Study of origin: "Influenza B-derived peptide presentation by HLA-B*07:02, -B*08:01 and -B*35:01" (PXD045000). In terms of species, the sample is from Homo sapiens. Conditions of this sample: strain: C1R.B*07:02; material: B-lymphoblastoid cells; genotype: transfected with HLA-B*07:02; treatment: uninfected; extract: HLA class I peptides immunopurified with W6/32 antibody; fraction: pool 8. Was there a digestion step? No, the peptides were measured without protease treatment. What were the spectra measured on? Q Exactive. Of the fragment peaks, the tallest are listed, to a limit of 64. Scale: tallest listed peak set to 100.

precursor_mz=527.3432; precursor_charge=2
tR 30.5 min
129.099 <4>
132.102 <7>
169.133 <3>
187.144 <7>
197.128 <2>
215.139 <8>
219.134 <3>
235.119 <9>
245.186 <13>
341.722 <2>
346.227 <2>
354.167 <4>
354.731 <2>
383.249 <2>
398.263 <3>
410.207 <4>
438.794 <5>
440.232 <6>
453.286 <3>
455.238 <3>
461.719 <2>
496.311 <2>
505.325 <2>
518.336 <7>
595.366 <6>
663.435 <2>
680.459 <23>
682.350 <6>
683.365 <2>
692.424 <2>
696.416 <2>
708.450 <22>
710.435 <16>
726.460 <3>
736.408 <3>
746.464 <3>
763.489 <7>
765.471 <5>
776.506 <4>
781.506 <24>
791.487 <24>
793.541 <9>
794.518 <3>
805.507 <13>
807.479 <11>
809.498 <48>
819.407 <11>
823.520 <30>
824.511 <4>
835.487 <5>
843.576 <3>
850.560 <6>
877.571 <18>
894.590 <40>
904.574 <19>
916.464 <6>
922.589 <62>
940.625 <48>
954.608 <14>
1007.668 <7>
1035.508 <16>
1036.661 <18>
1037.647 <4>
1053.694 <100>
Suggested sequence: VPRKNITLI (confident)
Modifications: none; Monoisotopic mass: 1052.6706 Da; Bond coverage: 6 of 8; Species: Homo sapiens; Neutral mass: 1052.672 Da
Annotation: 132.102 y1, 245.186 y2, 954.608 y8, 197.128 b2, 595.366 b5, 708.450 b6, 354.731 b6^2, 809.498 b7, 922.589 b8, 791.487 b7-H2O, 904.574 b8-H2O, 453.286 b8-NH3^2, 169.133 a2, 680.459 a6, 781.506 a7, 894.590 a8, 518.336 precursor-H2O^2, 710.435 internal PRKNIT